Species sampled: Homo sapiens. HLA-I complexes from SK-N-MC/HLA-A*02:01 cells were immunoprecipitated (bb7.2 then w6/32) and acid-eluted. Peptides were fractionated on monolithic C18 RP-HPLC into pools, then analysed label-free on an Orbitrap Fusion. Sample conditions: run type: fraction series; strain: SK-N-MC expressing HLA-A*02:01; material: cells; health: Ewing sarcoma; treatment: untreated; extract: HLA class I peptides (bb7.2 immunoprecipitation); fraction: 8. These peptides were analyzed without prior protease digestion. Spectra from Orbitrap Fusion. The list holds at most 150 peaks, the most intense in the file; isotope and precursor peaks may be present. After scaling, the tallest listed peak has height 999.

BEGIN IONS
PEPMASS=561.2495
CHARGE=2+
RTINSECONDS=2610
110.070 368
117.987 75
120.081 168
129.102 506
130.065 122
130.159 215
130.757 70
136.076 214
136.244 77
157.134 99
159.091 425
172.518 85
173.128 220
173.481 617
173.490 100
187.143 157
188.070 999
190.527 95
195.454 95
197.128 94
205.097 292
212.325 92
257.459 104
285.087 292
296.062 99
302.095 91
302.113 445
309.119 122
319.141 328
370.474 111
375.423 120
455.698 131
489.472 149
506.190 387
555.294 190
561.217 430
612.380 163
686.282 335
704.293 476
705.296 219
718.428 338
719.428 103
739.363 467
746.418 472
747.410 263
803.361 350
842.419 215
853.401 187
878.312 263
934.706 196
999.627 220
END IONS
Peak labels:
205.10 → y1 +W
319.14 → y2 +N
506.19 → b4
704.29 → b6 +PT
803.36 → b7 +V
302.11 → y2-NH3
686.28 → b6-H2O
739.36 → b7-CH4SO
853.40 → b8-CH4SO
159.09 → immonium W
705.30 → b6 M+1
Interpretation: KM[Oxidation]DDPTVNW
P(correct): 99%
Calculated mass: 1120.4859 Da; Precursor mass error: -1.3 ppm; Share of listed intensity explained: 31%; Bonds covered: 4 of 8; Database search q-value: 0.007; Measured neutral mass: 1120.484 Da; Order taken from the database: K1-D4, P5-T6